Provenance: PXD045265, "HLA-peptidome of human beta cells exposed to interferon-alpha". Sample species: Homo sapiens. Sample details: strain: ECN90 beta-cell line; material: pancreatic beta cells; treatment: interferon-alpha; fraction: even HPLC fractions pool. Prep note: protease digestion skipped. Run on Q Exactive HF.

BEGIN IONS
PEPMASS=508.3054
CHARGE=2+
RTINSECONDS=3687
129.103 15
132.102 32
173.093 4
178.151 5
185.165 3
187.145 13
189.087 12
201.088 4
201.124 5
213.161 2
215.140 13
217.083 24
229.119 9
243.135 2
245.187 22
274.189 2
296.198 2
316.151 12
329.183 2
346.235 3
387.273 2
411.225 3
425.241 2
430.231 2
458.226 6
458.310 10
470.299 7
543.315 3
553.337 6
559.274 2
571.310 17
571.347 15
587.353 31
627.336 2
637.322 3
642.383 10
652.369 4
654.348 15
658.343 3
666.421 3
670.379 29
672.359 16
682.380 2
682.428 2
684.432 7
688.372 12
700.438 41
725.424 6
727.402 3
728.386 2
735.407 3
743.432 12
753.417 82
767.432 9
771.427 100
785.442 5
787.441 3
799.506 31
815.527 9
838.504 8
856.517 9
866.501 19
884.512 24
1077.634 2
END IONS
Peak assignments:
m/z 132.10: y1 +I
m/z 245.19: y2 +I
m/z 346.24: y3 +T
m/z 815.53: y7
m/z 201.09: b2 +AE
m/z 329.18: b3 +K
m/z 458.23: b4 +E
m/z 571.31: b5 +L
m/z 670.38: b6 +V
m/z 771.43: b7 +T
m/z 884.51: b8 +I
m/z 652.37: b6-18
m/z 753.42: b7-18
m/z 866.50: b8-18
m/z 173.09: a2
m/z 430.23: a4
m/z 543.32: a5
m/z 642.38: a6
m/z 743.43: a7
m/z 856.52: a8
m/z 185.17: int LV-28
m/z 187.15: int TI-28
m/z 201.12: int VT
m/z 213.16: int LV
m/z 215.14: int TI
m/z 243.14: int EL
m/z 470.30: int KELV
Best hit: AEKELVTII
Certainty: secure, 99%
PTMs: none | Elemental formula: C46H82N10O15 | Theoretical neutral mass: 1014.5961 Da | Precursor mass error: +0.1 ppm | Matched intensity: 57% | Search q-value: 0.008 | Protein: DNA replication complex GINS protein PSF2 (GINS2, Q9Y248) | Protein positions: 10-18 | Observed mass: 1014.596 Da | Residues whose order the peaks leave open: A1-E2